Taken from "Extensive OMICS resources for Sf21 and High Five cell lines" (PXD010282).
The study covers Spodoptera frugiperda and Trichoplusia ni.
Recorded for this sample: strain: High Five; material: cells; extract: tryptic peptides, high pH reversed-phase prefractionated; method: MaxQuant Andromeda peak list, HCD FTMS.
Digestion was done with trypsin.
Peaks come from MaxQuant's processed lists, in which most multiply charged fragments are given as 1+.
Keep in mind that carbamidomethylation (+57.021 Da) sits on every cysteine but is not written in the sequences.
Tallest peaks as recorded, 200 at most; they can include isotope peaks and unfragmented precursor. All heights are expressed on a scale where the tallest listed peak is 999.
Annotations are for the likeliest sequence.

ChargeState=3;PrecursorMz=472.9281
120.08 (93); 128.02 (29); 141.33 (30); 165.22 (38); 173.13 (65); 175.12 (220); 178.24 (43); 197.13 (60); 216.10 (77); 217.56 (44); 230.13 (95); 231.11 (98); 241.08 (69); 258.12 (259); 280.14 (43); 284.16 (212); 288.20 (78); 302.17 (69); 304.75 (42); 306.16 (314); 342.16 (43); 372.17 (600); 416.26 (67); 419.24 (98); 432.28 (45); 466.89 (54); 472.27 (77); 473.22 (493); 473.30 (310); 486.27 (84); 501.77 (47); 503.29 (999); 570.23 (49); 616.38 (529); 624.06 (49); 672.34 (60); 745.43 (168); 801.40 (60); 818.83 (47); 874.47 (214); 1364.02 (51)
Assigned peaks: 175.12 y1, 288.20 y2, 416.26 y3, 503.29 y4, 616.38 y5, 745.43 y6, 874.47 y7, 501.77 y8(2+), 302.17 b3, 672.34 b6, 801.40 b7, 486.27 y4-17, 197.13 b2-18, 284.16 b3-18, 216.10 int SQ
Sequence: ITSLQEEISQLR (almost certain)
Mods: none; Formula: C60H105N17O22; Precursor error: +0.3 ppm; Bond coverage: 9 of 11; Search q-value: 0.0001; Measured neutral mass: 1415.762 Da; Residues the ladder does not order: I1-S3